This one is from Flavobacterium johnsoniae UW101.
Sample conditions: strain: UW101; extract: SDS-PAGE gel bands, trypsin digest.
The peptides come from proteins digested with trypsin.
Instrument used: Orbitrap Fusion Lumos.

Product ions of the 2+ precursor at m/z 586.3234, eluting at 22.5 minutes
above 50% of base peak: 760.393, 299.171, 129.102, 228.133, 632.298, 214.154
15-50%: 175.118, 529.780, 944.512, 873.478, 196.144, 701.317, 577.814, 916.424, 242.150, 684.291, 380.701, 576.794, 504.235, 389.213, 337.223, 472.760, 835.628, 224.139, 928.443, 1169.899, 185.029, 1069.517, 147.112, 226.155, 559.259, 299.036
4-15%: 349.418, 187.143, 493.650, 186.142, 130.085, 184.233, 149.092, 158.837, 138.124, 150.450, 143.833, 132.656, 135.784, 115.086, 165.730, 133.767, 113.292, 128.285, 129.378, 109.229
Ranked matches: {"INAIKQDVDR": "99%"}
Modifications: none | Precursor mass error: -2.9 ppm | Bond coverage: 8 of 9 | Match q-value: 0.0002 | Source protein: Lipid-A-disaccharide synthase (Fjoh_1427, A5FK15) | Species: Flavobacterium johnsoniae | Residues whose order the peaks leave open: V8-D9
Fragment annotation:
y1	175.118
y3	389.213
y4	504.235
y5	632.298
y6	760.393
y6(2+)	380.701
y7	873.478
y8	944.512
y8(2+)	472.760
y9(2+)	529.780
b2	228.133
b3	299.171
parent-NH3(2+)	577.814